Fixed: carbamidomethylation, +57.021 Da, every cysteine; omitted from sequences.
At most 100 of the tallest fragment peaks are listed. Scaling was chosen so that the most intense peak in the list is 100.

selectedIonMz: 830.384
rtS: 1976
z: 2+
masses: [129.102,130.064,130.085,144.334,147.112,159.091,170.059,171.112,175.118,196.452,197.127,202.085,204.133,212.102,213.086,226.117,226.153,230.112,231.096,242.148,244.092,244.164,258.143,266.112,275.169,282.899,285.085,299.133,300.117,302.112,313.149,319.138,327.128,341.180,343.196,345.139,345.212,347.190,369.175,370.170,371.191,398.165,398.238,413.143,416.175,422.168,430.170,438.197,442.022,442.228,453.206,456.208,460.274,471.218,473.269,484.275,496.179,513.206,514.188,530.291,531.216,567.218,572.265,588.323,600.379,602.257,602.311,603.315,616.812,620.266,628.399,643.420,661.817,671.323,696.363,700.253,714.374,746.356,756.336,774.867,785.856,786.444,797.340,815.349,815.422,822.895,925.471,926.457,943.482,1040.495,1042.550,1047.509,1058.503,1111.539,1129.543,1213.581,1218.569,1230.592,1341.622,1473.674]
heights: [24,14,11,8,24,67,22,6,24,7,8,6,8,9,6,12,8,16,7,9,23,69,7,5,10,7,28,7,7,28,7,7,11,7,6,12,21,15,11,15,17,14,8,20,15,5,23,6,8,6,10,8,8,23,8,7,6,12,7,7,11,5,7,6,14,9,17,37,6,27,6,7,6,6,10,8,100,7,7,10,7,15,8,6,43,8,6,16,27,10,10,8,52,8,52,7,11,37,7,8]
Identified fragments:
147.112  y1 +K
244.164  y2 +P
345.212  y3 +T
530.291  y5 +NA
714.374  y7 +PS
815.422  y8 +T
943.482  y9 +Q
1058.503  y10 +D
1129.543  y11 +A
1230.592  y12 +T
1473.674  y14 +DQ
302.112  b2 +WD
430.170  b3 +Q
531.216  b4 +T
602.257  b5 +A
129.102  y1-H2O
130.085  y1-NH3
226.153  y2-H2O
398.238  y4-H2O
696.363  y7-H2O
925.471  y9-H2O
926.457  y9-NH3
1040.495  y10-H2O
1111.539  y11-H2O
1341.622  y13-NH3
413.143  b3-NH3
513.206  b4-H2O
514.188  b4-NH3
700.253  b6-NH3
212.102  QT-H2O internal
230.112  QT internal
244.092  DQ internal
299.133  PSN internal
327.128  DQT-H2O internal
345.139  DQT internal
370.170  PSNA internal
416.175  DQTA internal
471.218  PSNAT internal
159.091  imm W
Match: WDQTADQTPSNATPK [very high]
Molecular formula: C70H106N20O27; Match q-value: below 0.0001; Protein match: Splicing factor 3B subunit 1 (SF3B1, A0A671YK81); Species: Sparus aurata

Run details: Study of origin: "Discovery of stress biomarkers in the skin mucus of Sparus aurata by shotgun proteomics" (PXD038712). The origin of the sample is Sparus aurata. Digestion was done with trypsin. The experiment used Q Exactive as its mass spectrometer.